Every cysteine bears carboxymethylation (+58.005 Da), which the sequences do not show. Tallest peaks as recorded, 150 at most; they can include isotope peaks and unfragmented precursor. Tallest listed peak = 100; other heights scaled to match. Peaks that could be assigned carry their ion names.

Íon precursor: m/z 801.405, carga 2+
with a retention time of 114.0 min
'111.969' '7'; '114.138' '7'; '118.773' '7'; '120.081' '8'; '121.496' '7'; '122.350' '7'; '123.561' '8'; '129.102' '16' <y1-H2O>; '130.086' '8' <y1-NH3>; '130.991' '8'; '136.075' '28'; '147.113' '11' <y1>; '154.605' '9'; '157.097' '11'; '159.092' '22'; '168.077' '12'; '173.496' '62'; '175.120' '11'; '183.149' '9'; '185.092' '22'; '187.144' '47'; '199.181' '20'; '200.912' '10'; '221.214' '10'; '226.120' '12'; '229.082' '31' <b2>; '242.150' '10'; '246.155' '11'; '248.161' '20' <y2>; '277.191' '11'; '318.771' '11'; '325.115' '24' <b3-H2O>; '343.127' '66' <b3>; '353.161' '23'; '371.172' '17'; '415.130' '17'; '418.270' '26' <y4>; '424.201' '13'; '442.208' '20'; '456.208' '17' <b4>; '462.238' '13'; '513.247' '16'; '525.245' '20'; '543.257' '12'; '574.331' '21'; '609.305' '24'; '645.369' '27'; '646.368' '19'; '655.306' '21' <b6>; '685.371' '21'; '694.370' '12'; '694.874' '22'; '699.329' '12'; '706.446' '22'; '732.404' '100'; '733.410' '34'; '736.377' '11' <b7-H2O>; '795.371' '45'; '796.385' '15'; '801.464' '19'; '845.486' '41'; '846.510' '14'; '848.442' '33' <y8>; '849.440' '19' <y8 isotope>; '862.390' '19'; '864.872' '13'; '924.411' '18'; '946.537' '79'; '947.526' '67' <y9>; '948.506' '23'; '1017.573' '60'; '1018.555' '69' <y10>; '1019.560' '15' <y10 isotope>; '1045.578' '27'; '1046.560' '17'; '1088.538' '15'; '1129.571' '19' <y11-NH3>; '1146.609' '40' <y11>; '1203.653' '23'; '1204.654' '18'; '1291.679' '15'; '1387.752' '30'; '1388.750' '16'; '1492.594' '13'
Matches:
  [+27.9949]-EANIQAVDSEVGLTK: 90%
PTMs: formylation on the N-terminus
Chemical formula: C67H112N18O27
Species: Homo sapiens

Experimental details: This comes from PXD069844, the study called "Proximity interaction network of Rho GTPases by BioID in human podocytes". The sample comes from Homo sapiens. Recorded for this sample: material: immortalized podocytes, streptavidin pulldown. Digestion protease: trypsin. Run on Orbitrap Fusion.